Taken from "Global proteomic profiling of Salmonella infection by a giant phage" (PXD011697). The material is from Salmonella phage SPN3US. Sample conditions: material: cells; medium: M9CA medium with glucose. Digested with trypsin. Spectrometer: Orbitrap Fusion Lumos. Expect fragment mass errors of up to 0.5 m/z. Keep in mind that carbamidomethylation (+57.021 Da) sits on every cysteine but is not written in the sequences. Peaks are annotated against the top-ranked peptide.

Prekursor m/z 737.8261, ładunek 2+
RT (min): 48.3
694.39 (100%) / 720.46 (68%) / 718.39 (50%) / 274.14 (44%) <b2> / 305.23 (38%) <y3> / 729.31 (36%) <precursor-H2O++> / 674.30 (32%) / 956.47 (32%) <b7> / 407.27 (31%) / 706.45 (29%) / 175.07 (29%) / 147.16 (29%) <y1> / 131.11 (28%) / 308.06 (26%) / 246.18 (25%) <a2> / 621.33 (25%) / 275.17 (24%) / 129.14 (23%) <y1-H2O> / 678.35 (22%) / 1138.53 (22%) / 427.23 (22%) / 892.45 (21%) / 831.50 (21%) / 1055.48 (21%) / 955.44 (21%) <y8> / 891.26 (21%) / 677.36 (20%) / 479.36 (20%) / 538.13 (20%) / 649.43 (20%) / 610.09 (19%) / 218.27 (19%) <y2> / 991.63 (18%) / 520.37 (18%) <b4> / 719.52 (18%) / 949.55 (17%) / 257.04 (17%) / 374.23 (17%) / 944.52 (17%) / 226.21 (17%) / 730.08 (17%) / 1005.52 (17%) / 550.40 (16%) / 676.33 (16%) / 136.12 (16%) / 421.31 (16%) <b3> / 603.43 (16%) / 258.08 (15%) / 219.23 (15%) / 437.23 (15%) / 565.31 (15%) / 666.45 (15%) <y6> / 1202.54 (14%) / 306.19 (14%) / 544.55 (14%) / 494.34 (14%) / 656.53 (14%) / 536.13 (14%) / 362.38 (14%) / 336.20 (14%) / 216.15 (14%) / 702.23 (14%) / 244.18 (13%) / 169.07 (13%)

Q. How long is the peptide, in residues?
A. It contains 12 residues.

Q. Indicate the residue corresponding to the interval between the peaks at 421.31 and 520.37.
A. They sit 99.06 apart, and that matches valine (V) (residue mass 99.07).

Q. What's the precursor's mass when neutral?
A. In daltons, 1473.638, from (m/z − 1.00728) × 2.

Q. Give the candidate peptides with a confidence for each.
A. LCM[Oxidation]VCEM[Oxidation]TISAK
Confidence: confident

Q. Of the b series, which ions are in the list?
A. b2, b3, b4 and b7.